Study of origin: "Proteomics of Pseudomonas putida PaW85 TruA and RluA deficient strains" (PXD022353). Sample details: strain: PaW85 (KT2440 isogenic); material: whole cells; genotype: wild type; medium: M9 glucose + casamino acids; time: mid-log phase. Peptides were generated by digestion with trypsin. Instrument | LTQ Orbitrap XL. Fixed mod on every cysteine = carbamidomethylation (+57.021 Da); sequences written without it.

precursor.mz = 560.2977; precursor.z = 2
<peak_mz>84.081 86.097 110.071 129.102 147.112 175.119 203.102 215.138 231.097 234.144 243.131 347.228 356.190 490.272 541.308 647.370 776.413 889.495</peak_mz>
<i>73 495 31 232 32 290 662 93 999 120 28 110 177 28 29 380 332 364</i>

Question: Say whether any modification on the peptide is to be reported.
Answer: No, none to report.

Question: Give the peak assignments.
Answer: y1 at 147.112 | y2 at 234.144 | y3 at 347.228 | y7 at 647.370 | y8 at 776.413 | y9 at 889.495 | b2 at 231.097 | y1-18 at 129.102 | a2 at 203.102 | internal-EI-28 at 215.138 | internal-EI at 243.131 | immonium K-17 at 84.081 | immonium L/I at 86.097

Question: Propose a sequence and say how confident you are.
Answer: TEIEGSGVLSK
How sure: high

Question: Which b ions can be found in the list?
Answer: b2.

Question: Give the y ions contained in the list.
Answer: y1, y2, y3, y7, y8 and y9.

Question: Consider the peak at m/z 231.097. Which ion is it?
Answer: The ion b2 gives the peak at m/z 231.097; it corresponds to the first 2 residues (TE), charge 1+.

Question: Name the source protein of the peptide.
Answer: DNA-directed RNA polymerase subunit beta (rpoB, Q88QP2), residues 417 to 427.